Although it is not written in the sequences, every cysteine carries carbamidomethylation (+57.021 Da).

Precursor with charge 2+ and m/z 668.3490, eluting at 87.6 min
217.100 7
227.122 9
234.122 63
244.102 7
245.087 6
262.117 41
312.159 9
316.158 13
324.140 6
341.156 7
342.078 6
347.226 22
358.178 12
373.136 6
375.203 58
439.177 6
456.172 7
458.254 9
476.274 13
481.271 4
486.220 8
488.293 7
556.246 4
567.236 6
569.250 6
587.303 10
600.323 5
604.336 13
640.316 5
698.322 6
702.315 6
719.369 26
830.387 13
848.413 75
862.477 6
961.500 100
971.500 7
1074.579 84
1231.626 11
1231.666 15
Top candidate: NFLLEDQETVK
Conf.: firm
Alternatives: nothing close
Mods: none; Elemental formula: C59H94N14O21; Error: +8.7 ppm; From protein: Serine hydroxymethyltransferase (shmt2.L, Q6AXB3); Protein positions: 462-472; Protein's organism: Xenopus laevis; Neutral mass: 1334.683 Da; Residues whose order the peaks leave open: N1-F2, T9-K11
Interpreted peaks:
234.122	a2
262.117	b2
347.226	y3
358.178	b3-NH3
373.136	EDQ internal
375.203	b3
458.254	y4-H2O
476.274	y4
488.293	b4
587.303	y5-NH3
604.336	y5
719.369	y6
830.387	y7-H2O
848.413	y7
961.500	y8
1074.579	y9

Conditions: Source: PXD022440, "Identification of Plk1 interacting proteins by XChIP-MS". Sampled organism(s): Xenopus laevis. Sample conditions: material: chromatin immunoprecipitate from sperm nuclei replicated in egg extract; extract: formaldehyde cross-linked chromatin immunoprecipitation, in-gel tryptic digest. Enzyme: trypsin. The instrument in this experiment was TripleTOF 4600.